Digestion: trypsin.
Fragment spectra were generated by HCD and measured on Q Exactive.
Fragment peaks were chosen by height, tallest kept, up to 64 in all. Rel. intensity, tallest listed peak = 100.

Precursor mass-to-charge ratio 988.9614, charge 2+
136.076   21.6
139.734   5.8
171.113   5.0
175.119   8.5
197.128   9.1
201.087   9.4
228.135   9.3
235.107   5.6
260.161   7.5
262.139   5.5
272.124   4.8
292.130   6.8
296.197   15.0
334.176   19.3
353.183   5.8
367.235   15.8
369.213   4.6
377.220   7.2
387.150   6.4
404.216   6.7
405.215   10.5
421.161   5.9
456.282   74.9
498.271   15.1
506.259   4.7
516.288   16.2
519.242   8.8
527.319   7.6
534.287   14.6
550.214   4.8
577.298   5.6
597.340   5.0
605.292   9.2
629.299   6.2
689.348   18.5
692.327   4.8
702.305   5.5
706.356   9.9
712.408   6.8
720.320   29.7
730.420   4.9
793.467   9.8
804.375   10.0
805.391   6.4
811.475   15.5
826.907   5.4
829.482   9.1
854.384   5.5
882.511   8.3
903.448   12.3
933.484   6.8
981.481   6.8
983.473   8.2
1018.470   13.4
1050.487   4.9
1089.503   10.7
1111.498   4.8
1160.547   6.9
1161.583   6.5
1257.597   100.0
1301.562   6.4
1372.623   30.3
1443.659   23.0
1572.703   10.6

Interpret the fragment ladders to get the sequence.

With a charge of 2+, the precursor at m/z 988.9614 amounts to 1975.908 Da as a neutral molecule.

From a start of water plus a proton (19.018), the y ions read from the C-terminal end:
y2 262.139: +243.121 = possibly D + K, or R + S
y4 404.216: +142.077 = possibly A + A
y5 519.242: +115.026 = D
y7 689.348: +170.106 = possibly A + V, or G + L/I
y8 804.375: +115.027 = D
y9 903.448: +99.073 = V
y10 1018.470: +115.022 = D
y11 1089.503: +71.033 = A
y12 1160.547: +71.044 = A
y13 1257.597: +97.050 = P
y14 1372.623: +115.026 = D
y15 1443.659: +71.036 = A
y16 1572.703: +129.044 = E
From the end of the y ladder to the whole peptide (MH+): 404.21 = an unread stretch

b series, reading in from the N-terminus, initial value a proton (1.007):
b2 171.113: +170.106 = possibly A + V, or G + L/I
b3 334.176: +163.063 = Y
b4 405.215: +71.039 = A
b6 605.292: +200.077 = possibly A + E
b7 720.320: +115.028 = D

That gives [170.106]YAEADPAADVD[170.106]D[142.077][243.121]; these steps do not settle the rest.

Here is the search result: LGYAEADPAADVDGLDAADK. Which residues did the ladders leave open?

- LG: calculated 170.106, observed 170.106
- GL: calculated 170.106, observed 170.106
- AA: calculated 142.074, observed 142.077
- DK: calculated 243.122, observed 243.121
Whole peptide: calculated 1975.901 Da, measured 1975.908.

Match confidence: 99%
Explained peaks:
136.08 Y immonium
171.11 b(2)
201.09 internal AE
235.11 internal YA
262.14 y(2)
272.12 internal AEA
292.13 internal GYA
334.18 b(3)
377.22 a(4)
387.15 internal AEAD
404.22 y(4)
405.22 b(4)
519.24 y(5)
577.30 a(6)
605.29 b(6)
629.30 y(13)++
689.35 y(7)
692.33 a(7)
702.31 b(7)-H2O
720.32 b(7)
804.38 y(8)
903.45 y(9)
1018.47 y(10)
1089.50 y(11)
1160.55 y(12)
1257.60 y(13)
1372.62 y(14)
1443.66 y(15)
1572.70 y(16)